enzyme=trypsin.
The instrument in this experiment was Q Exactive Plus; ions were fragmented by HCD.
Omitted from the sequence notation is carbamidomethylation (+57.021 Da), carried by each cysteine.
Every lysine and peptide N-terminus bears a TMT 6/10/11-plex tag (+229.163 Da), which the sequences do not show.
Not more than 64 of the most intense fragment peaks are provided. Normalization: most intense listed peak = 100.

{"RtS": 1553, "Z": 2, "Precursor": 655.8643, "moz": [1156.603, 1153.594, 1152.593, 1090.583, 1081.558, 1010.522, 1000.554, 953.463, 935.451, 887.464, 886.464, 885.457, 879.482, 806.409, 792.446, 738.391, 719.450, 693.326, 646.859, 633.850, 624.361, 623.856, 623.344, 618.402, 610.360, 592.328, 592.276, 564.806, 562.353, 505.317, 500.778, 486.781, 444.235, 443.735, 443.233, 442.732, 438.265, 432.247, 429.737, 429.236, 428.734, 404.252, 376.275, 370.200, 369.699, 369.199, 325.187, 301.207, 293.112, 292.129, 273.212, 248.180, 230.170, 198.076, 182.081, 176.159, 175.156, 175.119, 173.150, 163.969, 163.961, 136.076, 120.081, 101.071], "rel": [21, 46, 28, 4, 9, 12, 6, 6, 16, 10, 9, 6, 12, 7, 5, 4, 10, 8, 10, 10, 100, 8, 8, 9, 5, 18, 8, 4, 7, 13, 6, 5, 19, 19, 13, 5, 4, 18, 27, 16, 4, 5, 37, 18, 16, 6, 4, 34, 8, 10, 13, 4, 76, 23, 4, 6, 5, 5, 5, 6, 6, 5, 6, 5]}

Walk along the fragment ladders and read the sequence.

With a charge of 2+, the precursor at m/z 655.8643 amounts to 1309.714 Da as a neutral molecule.

Reading from the C-terminal end, the y series starts at water plus a proton (19.018):
y1 376.275: +357.257 = K(+229.16)
y2 505.317: +129.042 = E
y3 618.402: +113.085 = L/I
y4 719.450: +101.048 = T
y5 879.482: +160.032 = C(+57.02)
y6 1010.522: +131.040 = M
From the last y ion to the whole peptide (MH+): 300.20 = A with the terminal +229.16

b-ion series, N-terminus onward, starting at 1.007 (a proton):
b1 301.207: +300.200 = A with the terminal +229.16
b2 432.247: +131.040 = M
b3 592.276: +160.029 = C(+57.02)
b4 693.326: +101.050 = T
b5 806.409: +113.083 = L/I
b6 935.451: +129.042 = E
Subtracting water and the last b ion from MH+: 357.26 = K(+229.16)

Match = AMCTLEK, mass (calc.) = 1309.714 Da. The steps do not tell L from I, so the letters chosen there are not shown by the ladders.

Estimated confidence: very high
Peak identities: 230.170 (tag ion), 273.212 (a1), 301.207 (b1), 376.275 (y1), 404.252 (a2), 432.247 (b2), 505.317 (y2), 592.276 (b3), 618.402 (y3), 646.859 (prec-H2O²⁺), 693.326 (b4), 719.450 (y4), 806.409 (b5), 879.482 (y5), 935.451 (b6), 1010.522 (y6)